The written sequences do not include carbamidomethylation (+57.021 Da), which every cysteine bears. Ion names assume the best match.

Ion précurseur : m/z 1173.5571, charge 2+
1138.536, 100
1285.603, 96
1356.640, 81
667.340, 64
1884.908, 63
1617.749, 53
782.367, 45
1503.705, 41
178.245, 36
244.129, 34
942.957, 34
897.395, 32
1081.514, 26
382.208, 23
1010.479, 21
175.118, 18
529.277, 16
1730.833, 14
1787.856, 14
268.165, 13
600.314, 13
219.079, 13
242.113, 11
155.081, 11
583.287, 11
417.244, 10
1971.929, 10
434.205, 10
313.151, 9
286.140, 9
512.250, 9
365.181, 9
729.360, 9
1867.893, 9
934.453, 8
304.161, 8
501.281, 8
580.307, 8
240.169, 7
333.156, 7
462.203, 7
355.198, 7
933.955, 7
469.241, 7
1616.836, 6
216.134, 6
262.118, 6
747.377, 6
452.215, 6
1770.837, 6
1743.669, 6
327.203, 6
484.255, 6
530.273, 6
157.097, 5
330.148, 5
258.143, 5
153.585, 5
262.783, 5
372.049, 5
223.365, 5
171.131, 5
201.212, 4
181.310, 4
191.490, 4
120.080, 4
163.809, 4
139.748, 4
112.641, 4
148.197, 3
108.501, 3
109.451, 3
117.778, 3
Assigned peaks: [(120.080, "Imm-F"), (155.081, "int. PG"), (157.097, "int. GV"), (175.118, "y1+"), (216.134, "a3+"), (219.079, "int. MS"), (242.113, "int. SPG"), (244.129, "b3+"), (262.118, "int. NF"), (268.165, "int. PGL"), (304.161, "y2+"), (333.156, "int. NFA"), (355.198, "int. SPGL"), (382.208, "int. PGLN"), (417.244, "y3+"), (434.205, "a5+"), (462.203, "b5+"), (529.277, "int. PGLNF"), (580.307, "y4+"), (600.314, "int. PGLNFA"), (667.340, "y5+"), (729.360, "b8+"), (782.367, "y6+"), (897.395, "y7+"), (933.955, "y17-H2O++"), (934.453, "y17-NH3++"), (942.957, "y17++"), (1010.479, "y8+"), (1081.514, "y9+"), (1138.536, "y10+"), (1285.603, "y11+"), (1356.640, "y12+"), (1503.705, "y13+"), (1617.749, "y14+"), (1730.833, "y15+"), (1770.837, "y16-NH3+"), (1787.856, "y16+"), (1867.893, "y17-NH3+"), (1884.908, "y17+"), (1971.929, "y18+")]
What it could be: {"SGVMSPGLNFAFGAIDDSYIER": "firm, 99%"}
PTMs: none | Theoretical neutral mass: 2345.0998 Da | Precursor error: -0.1 ppm | Explained intensity: 82% | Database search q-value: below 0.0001 | Neutral mass: 2345.100 Da

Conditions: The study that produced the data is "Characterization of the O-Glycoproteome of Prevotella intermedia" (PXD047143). Material from Prevotella intermedia ATCC 25611 = DSM 20706 was analysed. The sample: strain: ATCC 25611. Proteolysis: trypsin. MS/MS acquired on Orbitrap Fusion Lumos.